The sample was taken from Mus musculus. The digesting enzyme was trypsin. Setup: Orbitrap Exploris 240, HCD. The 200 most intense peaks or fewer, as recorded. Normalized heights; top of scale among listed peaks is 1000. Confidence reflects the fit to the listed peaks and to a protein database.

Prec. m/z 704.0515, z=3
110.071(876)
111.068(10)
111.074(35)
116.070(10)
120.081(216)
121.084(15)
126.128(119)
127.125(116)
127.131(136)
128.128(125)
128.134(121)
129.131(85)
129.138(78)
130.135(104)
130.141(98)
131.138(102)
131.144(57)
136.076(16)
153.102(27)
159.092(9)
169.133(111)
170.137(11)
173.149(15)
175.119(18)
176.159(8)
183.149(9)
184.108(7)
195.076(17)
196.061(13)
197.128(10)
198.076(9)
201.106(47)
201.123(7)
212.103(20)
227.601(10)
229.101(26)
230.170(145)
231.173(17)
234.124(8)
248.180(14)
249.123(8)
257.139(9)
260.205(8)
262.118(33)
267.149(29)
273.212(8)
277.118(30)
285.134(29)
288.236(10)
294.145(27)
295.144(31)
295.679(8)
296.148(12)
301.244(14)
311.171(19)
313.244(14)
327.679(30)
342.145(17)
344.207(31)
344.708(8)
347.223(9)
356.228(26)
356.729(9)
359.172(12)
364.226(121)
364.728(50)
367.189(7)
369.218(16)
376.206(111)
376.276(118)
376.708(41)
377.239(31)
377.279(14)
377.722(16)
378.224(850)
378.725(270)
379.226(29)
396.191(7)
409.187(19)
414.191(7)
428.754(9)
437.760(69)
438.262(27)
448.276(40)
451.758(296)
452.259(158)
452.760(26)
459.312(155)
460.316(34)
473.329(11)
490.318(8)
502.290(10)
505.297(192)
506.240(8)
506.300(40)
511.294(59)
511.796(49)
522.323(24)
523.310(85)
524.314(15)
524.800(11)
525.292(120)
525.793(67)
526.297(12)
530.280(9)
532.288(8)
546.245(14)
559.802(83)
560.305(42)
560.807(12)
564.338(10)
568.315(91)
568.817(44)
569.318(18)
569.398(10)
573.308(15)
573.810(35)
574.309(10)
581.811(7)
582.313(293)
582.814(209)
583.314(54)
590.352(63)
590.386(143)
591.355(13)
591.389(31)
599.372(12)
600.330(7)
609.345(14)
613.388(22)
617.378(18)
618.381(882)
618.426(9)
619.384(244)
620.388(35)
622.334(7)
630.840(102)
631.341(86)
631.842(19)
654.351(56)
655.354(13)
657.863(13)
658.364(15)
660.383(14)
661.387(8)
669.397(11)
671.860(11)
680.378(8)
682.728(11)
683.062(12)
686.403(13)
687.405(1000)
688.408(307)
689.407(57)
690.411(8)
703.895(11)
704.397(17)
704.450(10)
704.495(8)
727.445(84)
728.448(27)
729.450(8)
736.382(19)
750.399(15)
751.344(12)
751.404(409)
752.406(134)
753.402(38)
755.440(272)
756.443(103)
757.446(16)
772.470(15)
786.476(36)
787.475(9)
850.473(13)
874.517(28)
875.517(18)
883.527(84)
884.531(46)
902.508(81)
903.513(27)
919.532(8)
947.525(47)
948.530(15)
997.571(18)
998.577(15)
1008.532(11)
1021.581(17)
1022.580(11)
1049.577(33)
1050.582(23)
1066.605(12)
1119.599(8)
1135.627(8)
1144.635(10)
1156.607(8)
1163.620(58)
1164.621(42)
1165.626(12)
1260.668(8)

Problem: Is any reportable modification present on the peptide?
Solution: Yes, the following: a TMT 6/10/11-plex tag on the N-terminus, oxidation on M13 and a TMT 6/10/11-plex tag on K14.

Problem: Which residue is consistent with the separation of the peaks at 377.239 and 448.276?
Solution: A gap of 71.037 fits alanine (A), residue mass 71.037.

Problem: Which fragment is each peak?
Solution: 376.276 y1+ +K[+229.1629], 523.310 y2+ +M[+15.9949], 654.351 y3+ +M, 327.679 y3++, 751.404 y4+ +P, 376.206 y4++, 850.473 y5+ +V, 947.525 y6+ +P, 377.239 b1+ +[+229.1629]-F, 448.276 b2+ +A, 505.297 b3+ +G, 618.381 b4+ +L, 755.440 b5+ +H, 378.224 b5++, 902.508 b6+ +F, 451.758 b6++, 1049.577 b7+ +F, 525.292 b7++, 1163.620 b8+ +N, 582.313 b8++, 1260.668 b9+ +P, 630.840 b9++, 680.378 b10++ +V, 459.312 y2-CH4SO+, 590.352 y3-CH4SO+, 295.679 y3-CH4SO++, 687.405 y4-CH4SO+, 344.207 y4-CH4SO++, 786.476 y5-CH4SO+, 883.527 y6-CH4SO+, 997.571 y7-CH4SO+, 1144.635 y8-CH4SO+, 369.218 b5-H2O++, 573.308 b8-H2O++, 671.860 b10-NH3++, 590.386 a4+, 727.445 a5+, 874.517 a6+, 1021.581 a7+, 1135.627 a8+, 169.133 PV-CO internal, 184.108 NP-CO internal, 197.128 PV internal, 201.106 PM-CO internal, 212.103 NP internal, 229.101 PM internal, 234.124 FN-CO internal, 257.139 HF-CO internal, 262.118 FN internal, 267.149 FF-CO internal, 285.134 HF internal, 295.144 FF internal, 311.171 NPV internal, 359.172 FNP internal, 409.187 FFN internal, 506.240 FFNP internal, 546.245 HFFN internal, 110.071 imm(H), 120.081 imm(F), 230.170 whole tag, 126.128 reporter ion, 127.125 reporter ion, 127.131 reporter ion, 128.128 reporter ion, 128.134 reporter ion, 129.131 reporter ion, 129.138 reporter ion, 130.135 reporter ion, 130.141 reporter ion, 131.138 reporter ion, 131.144 reporter ion, 111.074 imm(H) isotope, 121.084 imm(F) isotope, 170.137 PV-CO internal isotope, 231.173 whole tag isotope, 296.148 FF internal isotope, 344.708 y4-CH4SO++ isotope, 376.708 y4++ isotope, 377.279 y1+ isotope, 378.725 b5++ isotope, 379.226 b5++ 2nd isotope, 452.259 b6++ isotope, 452.760 b6++ 2nd isotope, 460.316 y2-CH4SO+ isotope, 506.300 b3+ isotope, 524.314 y2+ isotope, 525.793 b7++ isotope, 526.297 b7++ 2nd isotope, 582.814 b8++ isotope, 583.314 b8++ 2nd isotope, 591.355 y3-CH4SO+ isotope, 591.389 a4+ isotope, 619.384 b4+ isotope, 620.388 b4+ 2nd isotope, 631.341 b9++ isotope, 631.842 b9++ 2nd isotope, 655.354 y3+ isotope, 688.408 y4-CH4SO+ isotope, 689.407 y4-CH4SO+ 2nd isotope, 690.411 y4-CH4SO+ 3rd isotope, 728.448 a5+ isotope, 729.450 a5+ 2nd isotope, 752.406 y4+ isotope, 756.443 b5+ isotope, 757.446 b5+ 2nd isotope, 787.475 y5-CH4SO+ isotope, 875.517 a6+ isotope, 884.531 y6-CH4SO+ isotope, 903.513 b6+ isotope, 948.530 y6+ isotope, 998.577 y7-CH4SO+ isotope, 1022.580 a7+ isotope, 1050.582 b7+ isotope, 1164.621 b8+ isotope, 1165.626 b8+ 2nd isotope

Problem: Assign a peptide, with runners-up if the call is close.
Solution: [+229.1629]-FAGLHFFNPVPMM[+15.9949]K[+229.1629]
Reliability: 0.95

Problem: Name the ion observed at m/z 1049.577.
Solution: The ion b7+ gives the peak at m/z 1049.577; it corresponds to the first 7 residues (FAGLHFF), charge 1+.

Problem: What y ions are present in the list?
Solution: y1, y2, y3, y4, y5 and y6.

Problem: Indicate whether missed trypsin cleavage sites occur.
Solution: None were missed.